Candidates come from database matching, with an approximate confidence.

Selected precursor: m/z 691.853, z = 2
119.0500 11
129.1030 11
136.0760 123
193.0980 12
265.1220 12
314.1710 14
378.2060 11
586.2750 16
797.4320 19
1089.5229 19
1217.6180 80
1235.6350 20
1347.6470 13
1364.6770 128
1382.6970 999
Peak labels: {"586.2750": "b4", "797.4320": "y6", "1089.5229": "b8", "1217.6180": "b9", "1382.6970": "precursor"}
Assignment: QRWDEAFRKF - probable
Elemental formula: C64H91N19O16; Observed mass: 1381.691 Da; Order not shown by the fragments: Q1-D4, E5-R8

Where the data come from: The sample is from Homo sapiens. Experimental condition: material: xenograft tumor from NSG mouse; clinical group: acute myeloid leukemia; extract: MHC class I peptides. Enzyme: none (no digestion step). Data were collected on Q Exactive HF.